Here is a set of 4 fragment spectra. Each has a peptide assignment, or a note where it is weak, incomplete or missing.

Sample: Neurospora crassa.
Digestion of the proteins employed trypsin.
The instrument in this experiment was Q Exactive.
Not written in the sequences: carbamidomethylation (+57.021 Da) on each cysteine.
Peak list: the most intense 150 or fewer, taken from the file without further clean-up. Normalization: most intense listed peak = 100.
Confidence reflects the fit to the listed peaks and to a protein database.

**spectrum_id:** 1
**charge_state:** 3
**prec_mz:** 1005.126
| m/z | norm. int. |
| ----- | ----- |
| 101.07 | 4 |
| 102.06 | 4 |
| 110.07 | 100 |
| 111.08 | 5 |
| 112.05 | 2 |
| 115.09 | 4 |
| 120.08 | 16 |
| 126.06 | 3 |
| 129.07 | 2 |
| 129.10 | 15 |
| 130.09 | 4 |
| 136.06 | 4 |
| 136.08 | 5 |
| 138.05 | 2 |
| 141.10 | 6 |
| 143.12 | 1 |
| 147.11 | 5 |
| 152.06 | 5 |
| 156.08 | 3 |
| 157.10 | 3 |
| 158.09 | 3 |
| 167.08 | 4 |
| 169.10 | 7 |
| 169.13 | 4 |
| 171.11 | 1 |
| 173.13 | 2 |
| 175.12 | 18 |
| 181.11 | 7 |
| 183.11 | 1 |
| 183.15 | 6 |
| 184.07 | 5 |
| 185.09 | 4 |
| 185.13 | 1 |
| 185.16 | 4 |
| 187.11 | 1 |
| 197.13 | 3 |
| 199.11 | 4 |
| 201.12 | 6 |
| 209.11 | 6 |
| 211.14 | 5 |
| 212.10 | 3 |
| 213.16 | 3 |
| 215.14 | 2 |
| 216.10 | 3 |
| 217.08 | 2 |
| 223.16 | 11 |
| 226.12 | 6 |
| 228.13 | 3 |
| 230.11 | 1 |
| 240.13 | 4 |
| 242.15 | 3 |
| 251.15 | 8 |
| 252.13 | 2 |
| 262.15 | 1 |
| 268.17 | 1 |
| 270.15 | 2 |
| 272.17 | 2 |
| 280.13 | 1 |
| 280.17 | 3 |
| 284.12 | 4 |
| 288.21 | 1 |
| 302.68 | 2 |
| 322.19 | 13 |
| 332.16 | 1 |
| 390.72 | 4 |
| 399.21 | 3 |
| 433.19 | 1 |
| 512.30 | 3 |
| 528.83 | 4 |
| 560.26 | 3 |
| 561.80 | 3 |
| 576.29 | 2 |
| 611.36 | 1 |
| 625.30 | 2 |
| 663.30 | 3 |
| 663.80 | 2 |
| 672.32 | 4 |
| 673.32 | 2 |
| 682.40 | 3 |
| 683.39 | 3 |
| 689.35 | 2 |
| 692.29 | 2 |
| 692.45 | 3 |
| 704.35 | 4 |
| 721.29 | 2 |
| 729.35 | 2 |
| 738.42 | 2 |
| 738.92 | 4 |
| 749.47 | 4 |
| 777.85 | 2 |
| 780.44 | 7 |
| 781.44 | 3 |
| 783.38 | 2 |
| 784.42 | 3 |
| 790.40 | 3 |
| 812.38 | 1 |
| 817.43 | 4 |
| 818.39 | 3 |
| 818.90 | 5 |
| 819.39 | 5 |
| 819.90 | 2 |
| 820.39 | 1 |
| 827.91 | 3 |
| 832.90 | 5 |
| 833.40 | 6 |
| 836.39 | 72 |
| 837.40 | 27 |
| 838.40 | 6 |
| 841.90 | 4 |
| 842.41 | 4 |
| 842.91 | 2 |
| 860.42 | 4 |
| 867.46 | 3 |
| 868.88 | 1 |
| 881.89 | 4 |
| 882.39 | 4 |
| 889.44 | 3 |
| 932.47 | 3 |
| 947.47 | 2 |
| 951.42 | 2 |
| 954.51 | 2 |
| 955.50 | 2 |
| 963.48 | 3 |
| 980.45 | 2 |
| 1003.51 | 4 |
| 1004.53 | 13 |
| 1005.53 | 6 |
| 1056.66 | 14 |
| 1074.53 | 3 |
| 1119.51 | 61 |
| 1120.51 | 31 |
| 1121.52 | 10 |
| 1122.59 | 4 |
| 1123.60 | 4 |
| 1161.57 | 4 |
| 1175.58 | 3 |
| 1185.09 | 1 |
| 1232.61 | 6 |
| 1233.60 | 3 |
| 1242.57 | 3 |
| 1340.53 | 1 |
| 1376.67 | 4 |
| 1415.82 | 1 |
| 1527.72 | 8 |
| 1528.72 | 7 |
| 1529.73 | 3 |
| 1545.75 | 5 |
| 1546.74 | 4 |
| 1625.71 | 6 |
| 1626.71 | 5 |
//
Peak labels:
  175.12 y1 +R
  322.19 y2 +F
  226.12 y3 2+ +E
  625.30 y5 +SS
  836.39 y7 +PN
  951.42 y8 +D
  1119.51 y10 +PA
  560.26 y10 2+
  1232.61 y11 +I
  827.91 y15 2+
  158.09 y1-NH3
  280.13 b3-H2O
  783.38 b7-H3PO4
  1340.53 b11-H2O
  721.29 b12-H2O 2+
  1545.75 b14-H3PO4
  1625.71 b14-H2O
  841.90 b15-H3PO4 2+
  881.89 b15-H2O 2+
  102.06 a1
  199.11 a2
  270.15 a3
  141.10 internal PA-CO
  169.10 internal PA
  181.11 internal AH-CO
  183.15 internal IP-CO
  185.13 internal LA
  197.13 internal TL-H2O
  209.11 internal AH
  211.14 internal IP
  212.10 internal PN
  215.14 internal TL
  216.10 internal QS
  217.08 internal DT
  223.16 internal HI-CO
  251.15 internal HI
  284.12 internal PAD
  101.07 imm(Q)
  110.07 imm(H)
  120.08 imm(F)
  136.08 imm(Y)
  111.08 imm(H) iso1
  837.40 y7 iso1
  838.40 y7 iso2
  842.41 b15-H3PO4 2+ iso1
  842.91 b15-H3PO4 2+ iso2
  882.39 b15-H2O 2+ iso1
  1120.51 y10 iso1
  1121.52 y10 iso2
  1233.60 y11 iso1
  1546.74 b14-H3PO4 iso1
  1626.71 b14-H2O iso1
Sequence: EPAPS(ph)YRQSFDTLAHIPADPNSSEFR picked at isotope +1
Estimated probability: 0.55
Lower-ranked matches: EPAPSYRQS(ph)FDTLAHIPADPNSSEFR picked at isotope +1 (0.25); EPAPSYRQSFDT(ph)LAHIPADPNSSEFR picked at isotope +1 (0.10)
Source protein: Uncharacterized protein (NCU09723, Q7S2Q3)
Observed mass: 3012.356 Da (M+1 peak)

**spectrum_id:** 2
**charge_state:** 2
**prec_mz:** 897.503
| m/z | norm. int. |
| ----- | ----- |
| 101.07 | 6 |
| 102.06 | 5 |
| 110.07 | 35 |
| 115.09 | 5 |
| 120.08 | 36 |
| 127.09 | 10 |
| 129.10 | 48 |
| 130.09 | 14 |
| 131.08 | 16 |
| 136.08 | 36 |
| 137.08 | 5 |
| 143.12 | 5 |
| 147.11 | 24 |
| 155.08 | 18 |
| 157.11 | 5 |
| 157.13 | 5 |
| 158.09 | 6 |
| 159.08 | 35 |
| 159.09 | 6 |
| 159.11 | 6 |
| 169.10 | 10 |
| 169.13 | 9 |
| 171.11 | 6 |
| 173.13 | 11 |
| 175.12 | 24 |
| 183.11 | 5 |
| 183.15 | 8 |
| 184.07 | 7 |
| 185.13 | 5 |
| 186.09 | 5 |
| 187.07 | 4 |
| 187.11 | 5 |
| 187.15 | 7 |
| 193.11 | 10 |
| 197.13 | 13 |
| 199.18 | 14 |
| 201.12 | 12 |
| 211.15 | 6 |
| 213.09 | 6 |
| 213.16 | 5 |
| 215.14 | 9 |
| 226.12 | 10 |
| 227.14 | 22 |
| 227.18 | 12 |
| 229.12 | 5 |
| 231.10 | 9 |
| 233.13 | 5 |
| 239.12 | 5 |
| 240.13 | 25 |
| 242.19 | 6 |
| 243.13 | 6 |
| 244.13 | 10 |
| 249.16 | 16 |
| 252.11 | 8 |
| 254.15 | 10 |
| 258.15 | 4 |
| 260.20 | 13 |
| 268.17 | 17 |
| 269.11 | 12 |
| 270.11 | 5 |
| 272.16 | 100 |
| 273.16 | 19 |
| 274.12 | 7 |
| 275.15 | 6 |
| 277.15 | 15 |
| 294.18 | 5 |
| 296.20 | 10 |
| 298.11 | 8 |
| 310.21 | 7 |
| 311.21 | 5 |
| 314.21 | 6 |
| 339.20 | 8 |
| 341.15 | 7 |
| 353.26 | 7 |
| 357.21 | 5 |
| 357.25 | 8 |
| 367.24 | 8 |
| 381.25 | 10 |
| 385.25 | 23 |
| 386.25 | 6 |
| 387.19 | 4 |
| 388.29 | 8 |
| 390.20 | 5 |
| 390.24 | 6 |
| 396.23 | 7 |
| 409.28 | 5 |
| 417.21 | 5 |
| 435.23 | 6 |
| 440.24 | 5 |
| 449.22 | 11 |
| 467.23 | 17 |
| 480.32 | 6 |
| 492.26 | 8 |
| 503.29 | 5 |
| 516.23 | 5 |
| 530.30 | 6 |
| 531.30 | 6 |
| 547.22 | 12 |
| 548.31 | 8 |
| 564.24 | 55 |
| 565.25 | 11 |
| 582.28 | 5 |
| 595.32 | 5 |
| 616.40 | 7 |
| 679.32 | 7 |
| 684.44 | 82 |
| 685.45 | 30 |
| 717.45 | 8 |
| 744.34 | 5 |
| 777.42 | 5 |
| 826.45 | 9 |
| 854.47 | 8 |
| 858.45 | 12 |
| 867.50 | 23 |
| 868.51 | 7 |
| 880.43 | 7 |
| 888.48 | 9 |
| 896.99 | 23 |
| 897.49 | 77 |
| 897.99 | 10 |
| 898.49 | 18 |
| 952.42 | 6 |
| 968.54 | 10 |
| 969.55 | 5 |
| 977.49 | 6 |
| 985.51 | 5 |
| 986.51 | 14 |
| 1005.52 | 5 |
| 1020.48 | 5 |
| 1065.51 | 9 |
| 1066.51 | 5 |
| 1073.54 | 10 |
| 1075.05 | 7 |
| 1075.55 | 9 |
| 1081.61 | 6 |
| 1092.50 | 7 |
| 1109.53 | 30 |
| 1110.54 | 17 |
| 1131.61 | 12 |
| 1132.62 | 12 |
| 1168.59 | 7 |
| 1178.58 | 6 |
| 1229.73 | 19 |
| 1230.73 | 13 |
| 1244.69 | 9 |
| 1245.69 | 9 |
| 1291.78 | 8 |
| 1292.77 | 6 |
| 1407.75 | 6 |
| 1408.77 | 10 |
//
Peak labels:
  147.11 y1 +K
  260.20 y2 +L
  388.29 y3 +K
  616.40 y5 +LD
  717.45 y6 +T
  1131.61 y9 +YNH
  1407.75 y11 +YL
  159.08 b2 +SA
  272.16 b3 +L
  385.25 b4 +L
  548.31 b5 +Y
  129.10 y1-H2O
  130.09 y1-NH3
  242.19 y2-H2O
  254.15 b3-H2O
  367.24 b4-H2O
  530.30 b5-H2O
  131.08 a2
  357.25 a4
  357.21 internal LDK
  467.23 internal HTLD
  110.07 imm(H)
  136.08 imm(Y)
  137.08 imm(Y) iso1
  273.16 b3 iso1
  386.25 b4 iso1
  531.30 b5-H2O iso1
  1132.62 y9 iso1
Sequence: SALLYLYNHTLDKLK picked at isotope +2
Estimated probability: 0.99
Backbone bonds with an ion: 10 of 14
Source protein: NADH-ubiquinone oxidoreductase 29.9 kDa subunit, mitochondrial (nuo-32, P24919)
Observed mass: 1792.991 Da (M+2 peak)

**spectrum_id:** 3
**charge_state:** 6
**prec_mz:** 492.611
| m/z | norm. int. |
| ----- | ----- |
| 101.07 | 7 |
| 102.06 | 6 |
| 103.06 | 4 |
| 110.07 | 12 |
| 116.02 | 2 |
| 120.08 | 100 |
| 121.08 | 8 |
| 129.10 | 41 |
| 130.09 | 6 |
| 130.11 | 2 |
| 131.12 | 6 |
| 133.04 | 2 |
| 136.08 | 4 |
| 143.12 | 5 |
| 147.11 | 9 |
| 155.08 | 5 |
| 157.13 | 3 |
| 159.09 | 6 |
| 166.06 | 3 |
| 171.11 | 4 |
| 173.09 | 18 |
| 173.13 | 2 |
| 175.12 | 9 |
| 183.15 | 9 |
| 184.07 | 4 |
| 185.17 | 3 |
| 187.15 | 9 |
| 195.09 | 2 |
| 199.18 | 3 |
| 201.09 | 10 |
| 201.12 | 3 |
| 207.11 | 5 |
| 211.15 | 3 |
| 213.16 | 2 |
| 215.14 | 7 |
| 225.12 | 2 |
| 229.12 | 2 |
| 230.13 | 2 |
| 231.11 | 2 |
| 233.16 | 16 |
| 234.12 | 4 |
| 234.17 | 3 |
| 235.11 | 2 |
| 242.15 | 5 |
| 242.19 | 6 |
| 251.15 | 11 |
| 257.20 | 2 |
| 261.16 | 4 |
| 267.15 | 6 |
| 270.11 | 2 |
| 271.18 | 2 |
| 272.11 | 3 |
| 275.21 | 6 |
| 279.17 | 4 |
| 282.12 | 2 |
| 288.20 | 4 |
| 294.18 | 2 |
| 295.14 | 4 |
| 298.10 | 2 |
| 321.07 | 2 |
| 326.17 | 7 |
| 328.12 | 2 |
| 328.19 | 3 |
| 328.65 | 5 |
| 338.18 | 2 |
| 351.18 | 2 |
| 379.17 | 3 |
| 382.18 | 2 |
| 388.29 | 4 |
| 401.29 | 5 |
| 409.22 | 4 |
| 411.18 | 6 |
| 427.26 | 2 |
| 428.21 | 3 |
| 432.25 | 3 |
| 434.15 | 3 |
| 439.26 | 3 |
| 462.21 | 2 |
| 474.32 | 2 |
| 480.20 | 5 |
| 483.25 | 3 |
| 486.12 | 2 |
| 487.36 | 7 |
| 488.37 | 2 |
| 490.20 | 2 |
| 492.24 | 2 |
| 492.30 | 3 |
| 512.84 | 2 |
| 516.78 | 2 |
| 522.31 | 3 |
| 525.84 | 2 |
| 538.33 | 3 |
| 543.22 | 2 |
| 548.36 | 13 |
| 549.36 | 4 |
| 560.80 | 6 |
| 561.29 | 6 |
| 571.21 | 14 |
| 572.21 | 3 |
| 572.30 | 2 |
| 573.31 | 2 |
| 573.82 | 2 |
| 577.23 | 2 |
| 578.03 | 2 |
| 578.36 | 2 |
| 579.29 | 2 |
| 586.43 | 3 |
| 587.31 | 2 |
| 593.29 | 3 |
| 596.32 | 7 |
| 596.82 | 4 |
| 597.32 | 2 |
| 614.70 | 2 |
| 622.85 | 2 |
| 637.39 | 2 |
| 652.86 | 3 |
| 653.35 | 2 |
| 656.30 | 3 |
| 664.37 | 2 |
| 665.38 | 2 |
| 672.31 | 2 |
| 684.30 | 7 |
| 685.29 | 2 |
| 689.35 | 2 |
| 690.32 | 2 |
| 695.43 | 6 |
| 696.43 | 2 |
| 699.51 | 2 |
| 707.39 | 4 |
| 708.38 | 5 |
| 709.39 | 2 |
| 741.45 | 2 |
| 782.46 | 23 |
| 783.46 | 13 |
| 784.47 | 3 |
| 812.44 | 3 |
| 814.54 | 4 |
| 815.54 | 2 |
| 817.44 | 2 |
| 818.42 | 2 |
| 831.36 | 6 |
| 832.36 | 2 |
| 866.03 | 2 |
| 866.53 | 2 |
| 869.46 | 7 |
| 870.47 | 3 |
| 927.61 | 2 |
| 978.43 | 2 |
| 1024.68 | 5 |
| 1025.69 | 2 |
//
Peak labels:
  147.11 y1 +K
  275.21 y2 +K
  388.29 y3 +L
  487.36 y4 +V
  586.43 y5 +V
  699.51 y6 +I
  814.54 y7 +D
  1024.68 y9 +PI
  512.84 y9 2+
  866.03 y16 2+
  251.15 b2 +IH
  411.18 b3 +C
  571.21 b4 +C
  684.30 b5 +L
  831.36 b6 +F
  978.43 b7 +F
  129.10 y1-H2O
  130.09 y1-NH3
  257.20 y2-H2O
  543.22 a4
  656.30 a5
  282.12 internal SGH
  326.17 internal PID
  328.19 internal DIV
  338.18 internal HSL
  379.17 internal PSGH
  427.26 internal DIVV
  434.15 internal CCL
  439.26 internal PIDI
  538.33 internal PIDIV
  579.29 internal PSGHSL
  637.39 internal PIDIVV
  101.07 imm(Q)
  110.07 imm(H)
  120.08 imm(F)
  133.04 imm(C(cam))
  121.08 imm(F) iso1
  130.11 y1-H2O iso1
  488.37 y4 iso1
  572.21 b4 iso1
  815.54 y7 iso1
  832.36 b6 iso1
  866.53 y16 2+ iso1
  1025.69 y9 iso1
Sequence: IHCCLFFIQPSGHSLKPIDIVVLKK picked at isotope +1
Estimated probability: 0.98
Backbone bonds with an ion: 15 of 24
Source protein: Cell division control protein 10 (NCU03515, Q1K4P2)
Observed mass: 2949.622 Da (M+1 peak)

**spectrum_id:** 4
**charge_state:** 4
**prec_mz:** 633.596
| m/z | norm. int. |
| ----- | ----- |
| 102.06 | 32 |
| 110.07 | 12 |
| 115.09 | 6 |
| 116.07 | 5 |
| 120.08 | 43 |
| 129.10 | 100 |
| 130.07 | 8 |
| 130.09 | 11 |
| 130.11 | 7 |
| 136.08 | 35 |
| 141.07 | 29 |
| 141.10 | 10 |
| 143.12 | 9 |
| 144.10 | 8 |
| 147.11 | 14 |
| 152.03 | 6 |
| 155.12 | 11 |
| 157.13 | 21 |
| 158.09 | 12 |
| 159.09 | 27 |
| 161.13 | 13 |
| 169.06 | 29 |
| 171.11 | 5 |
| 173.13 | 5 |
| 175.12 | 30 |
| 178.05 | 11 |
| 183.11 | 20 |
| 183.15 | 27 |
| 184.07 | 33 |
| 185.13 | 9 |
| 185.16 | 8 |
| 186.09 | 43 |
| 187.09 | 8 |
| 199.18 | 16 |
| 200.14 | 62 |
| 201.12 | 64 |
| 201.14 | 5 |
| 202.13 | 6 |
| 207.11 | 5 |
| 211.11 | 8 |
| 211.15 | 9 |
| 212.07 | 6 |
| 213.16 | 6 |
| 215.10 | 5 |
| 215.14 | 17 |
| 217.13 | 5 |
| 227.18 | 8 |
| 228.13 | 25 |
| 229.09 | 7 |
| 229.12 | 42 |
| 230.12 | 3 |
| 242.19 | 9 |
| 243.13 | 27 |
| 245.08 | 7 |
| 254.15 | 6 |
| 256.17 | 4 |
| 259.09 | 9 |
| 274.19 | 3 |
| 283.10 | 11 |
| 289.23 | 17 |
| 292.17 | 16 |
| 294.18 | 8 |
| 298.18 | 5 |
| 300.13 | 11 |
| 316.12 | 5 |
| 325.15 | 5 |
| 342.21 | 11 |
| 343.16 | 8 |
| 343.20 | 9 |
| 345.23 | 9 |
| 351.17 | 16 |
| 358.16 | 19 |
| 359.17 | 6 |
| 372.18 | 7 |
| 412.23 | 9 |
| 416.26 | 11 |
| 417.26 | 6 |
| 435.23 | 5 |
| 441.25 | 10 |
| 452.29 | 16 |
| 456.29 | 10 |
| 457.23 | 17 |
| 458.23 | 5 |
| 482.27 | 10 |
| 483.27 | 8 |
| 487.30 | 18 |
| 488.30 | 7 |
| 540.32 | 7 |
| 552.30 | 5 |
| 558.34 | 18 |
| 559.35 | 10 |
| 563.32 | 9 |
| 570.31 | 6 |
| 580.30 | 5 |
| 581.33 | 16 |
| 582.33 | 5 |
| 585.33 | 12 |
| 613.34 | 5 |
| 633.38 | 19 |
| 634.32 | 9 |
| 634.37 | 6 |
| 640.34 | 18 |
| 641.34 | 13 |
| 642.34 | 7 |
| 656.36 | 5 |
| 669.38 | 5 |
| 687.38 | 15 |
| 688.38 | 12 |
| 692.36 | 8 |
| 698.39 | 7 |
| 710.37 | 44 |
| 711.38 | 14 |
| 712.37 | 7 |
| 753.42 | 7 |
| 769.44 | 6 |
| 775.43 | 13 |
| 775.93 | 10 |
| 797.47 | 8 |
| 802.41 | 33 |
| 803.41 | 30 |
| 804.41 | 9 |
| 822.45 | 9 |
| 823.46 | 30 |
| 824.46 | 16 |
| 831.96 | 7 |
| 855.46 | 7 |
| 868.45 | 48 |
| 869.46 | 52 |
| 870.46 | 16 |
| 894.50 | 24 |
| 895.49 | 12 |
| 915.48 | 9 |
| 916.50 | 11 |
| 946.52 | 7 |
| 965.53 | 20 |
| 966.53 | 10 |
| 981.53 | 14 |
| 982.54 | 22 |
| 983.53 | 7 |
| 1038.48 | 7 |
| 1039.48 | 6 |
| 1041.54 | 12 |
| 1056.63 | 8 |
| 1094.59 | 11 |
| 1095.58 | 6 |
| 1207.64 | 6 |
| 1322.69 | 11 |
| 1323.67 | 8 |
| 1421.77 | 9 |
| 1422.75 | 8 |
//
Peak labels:
  147.11 y1 +K
  289.23 y2 +K(me)
  452.29 y3 +Y
  581.33 y4 +E
  710.37 y5 +E
  823.46 y6 +I
  412.23 y6 2+
  894.50 y7 +A
  965.53 y8 +A
  483.27 y8 2+
  1322.69 y11 +DLE
  775.43 y13 2+ +KV
  186.09 b2 +AN
  300.13 b3 +N
  129.10 y1-H2O
  130.09 y1-NH3
  563.32 y4-H2O
  692.36 y5-H2O
  169.06 b2-NH3
  283.10 b3-NH3
  158.09 a2
  256.17 internal AAI
  342.21 internal LDL
  343.16 internal NLD
  343.20 internal KVD
  358.16 internal DLE
  372.18 internal IEE
  435.23 internal EYK(me)
  456.29 internal IKVD
  457.23 internal DLEV
  102.06 imm(E)
  136.08 imm(Y)
  130.11 y1-H2O iso1
  359.17 internal DLE iso1
  458.23 internal DLEV iso1
  582.33 y4 iso1
  711.38 y5 iso1
  775.93 y13 2+ iso1
  824.46 y6 iso1
  966.53 y8 iso1
Sequence: ANNLDLEVIKVDLEAAIEEYK(me)K
Estimated probability: 0.85
Lower-ranked matches: other (0.15)
Backbone bonds with an ion: 12 of 21
Source protein: Elongation factor 1-gamma (NCU03826, Q7S7R7)
Observed mass: 2530.355 Da